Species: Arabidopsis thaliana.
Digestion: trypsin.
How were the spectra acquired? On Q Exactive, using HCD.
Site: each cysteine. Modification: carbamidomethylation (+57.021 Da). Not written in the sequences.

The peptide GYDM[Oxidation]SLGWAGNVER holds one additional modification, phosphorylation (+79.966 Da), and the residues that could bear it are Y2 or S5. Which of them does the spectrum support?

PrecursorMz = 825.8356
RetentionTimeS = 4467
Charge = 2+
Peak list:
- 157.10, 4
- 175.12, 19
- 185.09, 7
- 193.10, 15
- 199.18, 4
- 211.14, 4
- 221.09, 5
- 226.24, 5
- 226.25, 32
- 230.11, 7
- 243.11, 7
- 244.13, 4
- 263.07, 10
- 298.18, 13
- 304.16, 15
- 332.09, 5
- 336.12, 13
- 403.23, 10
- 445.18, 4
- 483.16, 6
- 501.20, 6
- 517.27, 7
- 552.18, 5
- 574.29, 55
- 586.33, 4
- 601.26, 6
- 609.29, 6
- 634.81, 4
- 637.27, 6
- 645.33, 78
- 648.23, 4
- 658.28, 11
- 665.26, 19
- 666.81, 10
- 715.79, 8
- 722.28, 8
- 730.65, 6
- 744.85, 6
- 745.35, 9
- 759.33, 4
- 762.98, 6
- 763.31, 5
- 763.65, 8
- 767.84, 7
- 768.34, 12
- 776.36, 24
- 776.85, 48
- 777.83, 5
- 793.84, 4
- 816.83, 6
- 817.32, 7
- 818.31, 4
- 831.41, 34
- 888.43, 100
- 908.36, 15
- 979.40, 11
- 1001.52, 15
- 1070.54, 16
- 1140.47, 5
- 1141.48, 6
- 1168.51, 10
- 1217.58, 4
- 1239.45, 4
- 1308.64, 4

The modification sits at S5, so the peptide is GYDM[Oxidation]S[Phospho]LGWAGNVER. A modification at S5 accounts for b3 at 336.12, y11²⁺ at 658.28 and y10 at 1168.51, whereas one at Y2 does not.

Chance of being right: 99%
Ion assignments:
y1	175.12
a2	193.10
b2	221.09
int(AGN)	243.11
int(DM[Oxidation])	263.07
y2	304.16
b3	336.12
y3	403.23
b4	483.16
y4	517.27
b5-H3PO4	552.18
y5	574.29
y11-H3PO4²⁺	609.29
y6	645.33
y11²⁺	658.28
b6-H3PO4	665.26
y12-H3PO4²⁺	666.81
y12²⁺	715.79
b7-H3PO4	722.28
p-H3PO4²⁺	776.85
p-H2O²⁺	816.83
p-NH3²⁺	817.32
y7	831.41
y8	888.43
b8-H3PO4	908.36
b9-H3PO4	979.40
y9	1001.52
y10-H3PO4	1070.54
y10	1168.51
y11-H3PO4	1217.58